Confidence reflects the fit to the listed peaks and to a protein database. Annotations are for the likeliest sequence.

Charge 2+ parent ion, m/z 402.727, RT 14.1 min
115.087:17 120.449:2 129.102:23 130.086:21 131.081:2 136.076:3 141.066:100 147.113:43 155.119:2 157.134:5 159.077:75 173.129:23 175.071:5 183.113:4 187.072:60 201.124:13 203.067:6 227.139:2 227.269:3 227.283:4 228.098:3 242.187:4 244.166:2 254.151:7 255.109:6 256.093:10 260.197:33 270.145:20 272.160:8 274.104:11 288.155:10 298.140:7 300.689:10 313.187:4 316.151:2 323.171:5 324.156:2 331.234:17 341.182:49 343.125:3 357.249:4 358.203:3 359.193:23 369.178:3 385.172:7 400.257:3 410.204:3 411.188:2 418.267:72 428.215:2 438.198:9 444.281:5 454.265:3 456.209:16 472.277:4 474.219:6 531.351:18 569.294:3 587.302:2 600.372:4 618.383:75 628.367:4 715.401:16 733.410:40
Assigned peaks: 147.11: y1 +K | 260.20: y2 +I | 331.23: y3 +A | 418.27: y4 +S | 531.35: y5 +L | 618.38: y6 +S | 733.41: y7 +D | 187.07: b2 +AD | 274.10: b3 +S | 474.22: b5 +LS | 129.10: y1-H2O | 130.09: y1-NH3 | 242.19: y2-H2O | 400.26: y4-H2O | 201.12: y4-NH3²⁺ | 600.37: y6-H2O | 300.69: y6-H2O²⁺ | 715.40: y7-H2O | 358.20: y7-H2O²⁺ | 256.09: b3-H2O | 369.18: b4-H2O | 456.21: b5-H2O | 159.08: a2 | 175.07: internal DS-CO | 203.07: internal DS | 254.15: internal LSA-H2O | 270.15: internal SLS-H2O | 272.16: internal LSA | 288.16: internal SLS | 298.14: internal DSL-H2O | 316.15: internal DSL | 359.19: internal SLSA
Ranking:
1) ADSLSAIK	99%
Modifications: none; Elemental formula: C34H61N9O13; Matched intensity: 70%; Bond coverage: 7 of 7; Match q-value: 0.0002; Precursor neutral mass: 803.439 Da; Specificity: one end was not made by the enzyme

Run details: For digestion, trypsin was used. The fragmentation method was HCD.